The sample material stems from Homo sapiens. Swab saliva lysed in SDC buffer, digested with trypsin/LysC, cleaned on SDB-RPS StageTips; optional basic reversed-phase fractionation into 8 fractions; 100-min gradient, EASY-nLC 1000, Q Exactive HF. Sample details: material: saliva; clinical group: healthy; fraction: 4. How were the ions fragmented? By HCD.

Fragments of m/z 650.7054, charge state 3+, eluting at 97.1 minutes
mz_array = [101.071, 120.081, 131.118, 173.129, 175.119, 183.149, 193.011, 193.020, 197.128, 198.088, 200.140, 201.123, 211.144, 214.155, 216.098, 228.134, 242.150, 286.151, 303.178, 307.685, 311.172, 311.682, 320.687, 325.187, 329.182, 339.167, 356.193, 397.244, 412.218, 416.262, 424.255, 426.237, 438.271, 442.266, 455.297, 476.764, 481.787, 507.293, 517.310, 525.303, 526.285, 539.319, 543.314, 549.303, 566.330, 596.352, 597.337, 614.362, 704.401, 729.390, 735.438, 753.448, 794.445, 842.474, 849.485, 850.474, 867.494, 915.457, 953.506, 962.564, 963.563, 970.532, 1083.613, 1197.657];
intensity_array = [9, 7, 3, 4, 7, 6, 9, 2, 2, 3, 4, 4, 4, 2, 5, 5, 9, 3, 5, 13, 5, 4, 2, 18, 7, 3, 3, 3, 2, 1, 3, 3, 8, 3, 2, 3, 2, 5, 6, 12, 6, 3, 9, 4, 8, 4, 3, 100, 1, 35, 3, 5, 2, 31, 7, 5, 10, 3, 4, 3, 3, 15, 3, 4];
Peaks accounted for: 175.119 is y1 +R; 303.178 is y2 +Q; 416.262 is y3 +I; 517.310 is y4 +T; 614.362 is y5 +P; 307.685 is y5^2+; 729.390 is y6 +D; 842.474 is y7 +I; 970.532 is y8 +Q; 1083.613 is y9 +L; 1197.657 is y10 +N; 704.401 is y12^2+ +PL; 216.098 is b2 +QS; 329.182 is b3 +L; 442.266 is b4 +L; 543.314 is b5 +T; 753.448 is b7 +PL; 867.494 is b8 +N; 286.151 is y2-NH3; 596.352 is y5-H2O; 597.337 is y5-NH3; 356.193 is y6-H2O^2+; 953.506 is y8-NH3; 476.764 is y8-H2O^2+; 198.088 is b2-H2O; 311.172 is b3-H2O; 424.255 is b4-H2O; 525.303 is b5-H2O; 526.285 is b5-NH3; 735.438 is b7-H2O; 849.485 is b8-H2O; 850.474 is b8-NH3; 962.564 is b9-H2O; 101.071 is a1; 173.129 is internal-SL-CO; 183.149 is internal-PL-CO; 200.140 is internal-LN-CO; 201.123 is internal-SL; 211.144 is internal-PL; 214.155 is internal-LQ-CO; 228.134 is internal-LN; 242.150 is internal-LQ; 325.187 is internal-PLN; 426.237 is internal-TPLN; 438.271 is internal-PLNL; 566.330 is internal-PLNLQ; 963.563 is b9-H2O isotope
Ranked matches: {"QSLLTPLNLQIDPTIQR": "99%"}
Formula: C86H148N24O27
Calculated mass: 1949.0946 Da
Mass error: -0.1 ppm
Intensity explained: 87%
Bond coverage: 14 of 16
Precursor neutral mass: 1949.094 Da